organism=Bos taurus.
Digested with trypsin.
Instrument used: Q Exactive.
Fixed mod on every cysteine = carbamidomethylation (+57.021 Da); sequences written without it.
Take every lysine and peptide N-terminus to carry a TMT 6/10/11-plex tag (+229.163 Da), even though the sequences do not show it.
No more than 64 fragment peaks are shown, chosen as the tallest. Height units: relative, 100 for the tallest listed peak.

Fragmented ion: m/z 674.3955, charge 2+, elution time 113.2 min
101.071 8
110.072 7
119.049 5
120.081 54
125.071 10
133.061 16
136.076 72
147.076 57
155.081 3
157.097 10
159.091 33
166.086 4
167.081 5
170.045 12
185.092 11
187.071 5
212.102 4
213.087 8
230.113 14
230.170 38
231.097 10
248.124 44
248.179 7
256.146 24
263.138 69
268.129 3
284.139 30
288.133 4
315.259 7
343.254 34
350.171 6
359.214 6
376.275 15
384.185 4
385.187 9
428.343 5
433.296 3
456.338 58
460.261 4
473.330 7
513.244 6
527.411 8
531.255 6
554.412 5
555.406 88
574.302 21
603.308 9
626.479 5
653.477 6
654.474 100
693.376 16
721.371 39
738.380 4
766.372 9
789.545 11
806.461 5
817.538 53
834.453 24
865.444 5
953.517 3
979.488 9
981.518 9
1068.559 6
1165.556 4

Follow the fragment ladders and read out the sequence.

The precursor at m/z 674.3955, charge 2+, has a neutral mass of 1346.776 Da.

Reading from the C-terminal end, the y series starts at water plus a proton (19.018):
y1 147.076: +128.058 = Q
y2 248.124: +101.048 = T
y4 531.255: +283.131 = tentatively P + W, order unknown
Remainder from the last y ion to MH+: 816.53 = a gap (residues unknown)

b ladder, starting at 1.007 for a proton, read from the N-terminus:
b1 343.254: +342.247 = L/I with the terminal +229.16
b2 456.338: +113.084 = L/I
b3 555.406: +99.068 = V
b4 654.474: +99.068 = V
b5 817.538: +163.064 = Y

What the steps support is LLVVY[gap 283.131]TQ; they leave the rest open. I and L are not distinguished.

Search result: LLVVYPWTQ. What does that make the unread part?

- PW: calculated 283.132, observed 283.131
Whole peptide: calculated 1346.780 Da, measured 1346.776.

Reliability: 0.99
Annotated peaks: 101.07 immonium Q, 136.08 immonium Y, 147.08 y(1)+, 159.09 immonium W, 230.11 y(2)-H2O+, 230.17 cleaved tag, 231.10 y(2)-NH3+, 248.12 y(2)+, 256.15 int PW-CO, 263.14 int VY, 284.14 int PW, 288.13 int WT, 315.26 a(1)+, 343.25 b(1)+, 385.19 int PWT, 428.34 a(2)+, 456.34 b(2)+, 513.24 y(4)-H2O+, 527.41 a(3)+, 531.26 y(4)+, 555.41 b(3)+, 626.48 a(4)+, 654.47 b(4)+, 789.55 a(5)+, 817.54 b(5)+